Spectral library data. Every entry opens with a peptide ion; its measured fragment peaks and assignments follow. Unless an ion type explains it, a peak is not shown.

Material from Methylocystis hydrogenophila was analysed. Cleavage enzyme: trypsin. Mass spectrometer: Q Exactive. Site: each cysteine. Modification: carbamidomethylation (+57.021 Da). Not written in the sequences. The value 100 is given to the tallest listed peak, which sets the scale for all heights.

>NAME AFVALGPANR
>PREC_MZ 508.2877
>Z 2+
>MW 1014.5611
72.082 52 <imm(V)>;
86.097 51 <imm(L/I)>;
120.081 38 <imm(F)>;
143.118 12 <internal-VA-CO>;
157.133 6 <internal-AL-CO>;
171.113 19 <internal-VA>;
175.119 23 <y1>;
185.128 5 <internal-AL>;
191.118 60 <a2>;
219.113 100 <b2>;
284.197 6 <internal-VAL>;
314.182 7 <y6^2>;
318.181 53 <b3>;
361.222 5 <a4>;
389.218 17 <b4>;
440.225 4 <y4-NH3>;
457.250 29 <y4>;
497.247 6 <y5-NH3>;
514.273 100 <y5>;
627.357 53 <y6>;
698.397 90 <y7>;
797.463 30 <y8>
Match confidence: 99%

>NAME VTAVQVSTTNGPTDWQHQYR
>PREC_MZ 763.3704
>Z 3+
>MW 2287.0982
171.113 12 <internal-AV>;
173.092 15 <internal-TA>;
173.129 23 <a2>;
175.119 18 <y1>;
183.113 65 <b2-H2O>;
200.139 17 <internal-VQ-CO>;
201.124 23 <b2>;
228.134 31 <internal-VQ>;
254.150 100 <b3-H2O>;
272.160 41 <b3>;
299.171 19 <internal-AVQ>;
327.204 7 <internal-VQV>;
338.182 22 <y2>;
343.234 25 <a4>;
353.219 5 <b4-H2O>;
371.230 18 <b4>;
400.219 13 <internal-TAVQ>;
466.242 27 <y3>;
481.278 7 <b5-H2O>;
499.289 18 <b5>;
603.300 41 <y4>;
615.787 16 <y9^2>;
644.296 29 <y10^2>;
692.801 8 <y11-NH3^2>;
701.319 20 <y11^2>;
731.361 24 <y5>;
743.329 9 <y12-NH3^2>;
751.842 25 <y12^2>;
793.857 7 <y13-NH3^2>;
802.367 16 <y13^2>;
836.877 8 <y14-H2O^2>;
837.369 24 <y14-NH3^2>;
845.881 63 <y14^2>;
886.907 17 <y15-NH3^2>;
895.416 37 <y15^2>;
917.437 42 <y6>;
950.434 14 <y16-H2O^2>;
950.936 45 <y16-NH3^2>;
959.444 22 <y16^2>;
1008.990 12 <y17^2>;
1032.458 15 <y7>;
1035.993 7 <y18-NH3^2>;
1044.493 11 <y18^2>;
1230.568 28 <y9>;
1287.594 36 <y10>;
1401.626 17 <y11>;
1502.676 9 <y12>;
1603.732 7 <y13>;
1690.758 13 <y14>
Match confidence: 99%